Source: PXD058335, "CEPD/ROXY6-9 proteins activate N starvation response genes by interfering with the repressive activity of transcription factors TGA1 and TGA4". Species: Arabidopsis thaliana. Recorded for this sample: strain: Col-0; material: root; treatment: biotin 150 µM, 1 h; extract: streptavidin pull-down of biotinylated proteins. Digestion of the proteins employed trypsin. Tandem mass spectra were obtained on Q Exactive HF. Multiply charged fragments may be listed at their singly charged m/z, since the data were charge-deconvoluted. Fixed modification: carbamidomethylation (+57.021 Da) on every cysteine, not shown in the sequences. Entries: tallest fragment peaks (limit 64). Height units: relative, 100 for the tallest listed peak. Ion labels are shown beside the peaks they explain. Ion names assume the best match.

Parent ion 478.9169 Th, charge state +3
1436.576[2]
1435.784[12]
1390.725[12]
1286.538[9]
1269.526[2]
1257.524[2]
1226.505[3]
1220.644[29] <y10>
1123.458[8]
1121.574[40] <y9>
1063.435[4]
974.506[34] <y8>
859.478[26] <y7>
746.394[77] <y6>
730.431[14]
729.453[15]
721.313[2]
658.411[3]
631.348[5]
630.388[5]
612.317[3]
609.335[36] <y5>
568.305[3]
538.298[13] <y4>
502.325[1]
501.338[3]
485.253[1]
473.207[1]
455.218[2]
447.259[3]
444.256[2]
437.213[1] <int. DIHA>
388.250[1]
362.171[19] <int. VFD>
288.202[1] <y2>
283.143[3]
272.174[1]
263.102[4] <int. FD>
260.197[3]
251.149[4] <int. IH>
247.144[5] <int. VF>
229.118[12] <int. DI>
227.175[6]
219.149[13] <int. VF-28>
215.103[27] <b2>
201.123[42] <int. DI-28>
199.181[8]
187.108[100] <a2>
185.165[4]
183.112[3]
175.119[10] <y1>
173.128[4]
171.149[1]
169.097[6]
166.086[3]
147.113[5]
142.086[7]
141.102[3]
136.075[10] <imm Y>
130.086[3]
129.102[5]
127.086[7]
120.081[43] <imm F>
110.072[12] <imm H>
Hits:
1. DVVFDIHASYLR (99%)
Formula: C66H99N17O19
Error: -1.0 ppm
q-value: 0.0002
Measured neutral mass: 1433.729 Da